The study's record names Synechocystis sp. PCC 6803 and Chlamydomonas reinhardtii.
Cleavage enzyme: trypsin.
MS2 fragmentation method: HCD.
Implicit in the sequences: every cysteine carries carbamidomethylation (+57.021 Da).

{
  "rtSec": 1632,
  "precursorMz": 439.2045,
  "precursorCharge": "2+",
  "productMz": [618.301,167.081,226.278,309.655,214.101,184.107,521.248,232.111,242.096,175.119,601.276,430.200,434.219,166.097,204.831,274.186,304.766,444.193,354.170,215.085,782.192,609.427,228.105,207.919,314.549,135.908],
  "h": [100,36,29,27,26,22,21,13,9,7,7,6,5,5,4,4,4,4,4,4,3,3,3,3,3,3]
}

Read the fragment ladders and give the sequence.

Taking the precursor at m/z 439.2045 with its charge of 2+, we get a neutral mass of 876.394 Da.

y ions in order from the C-terminus, measured from water plus a proton (19.018):
y1 175.119: +156.101 = R
y2 274.186: +99.067 = V
y3 434.219: +160.033 = C(+57.02)
y4 521.248: +87.029 = S
y5 618.301: +97.053 = P
Last y -> MH+ (whole peptide): 259.10 = a gap that could be C(+57.02) + V, or M + Q

That gives {259.10}PSCVR; these steps do not settle the rest.

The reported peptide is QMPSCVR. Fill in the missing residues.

- QM: calculated 259.099, observed 259.10
Total: 876.395 Da calculated, 876.394 Da from the precursor.

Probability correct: 0.98
What each peak is:
175.119 → y1
232.111 → a2
242.096 → b2-H2O
274.186 → y2
309.655 → y5 2+
430.200 → prec-H2O 2+
434.219 → y3
444.193 → b4
521.248 → y4
601.276 → y5-NH3
618.301 → y5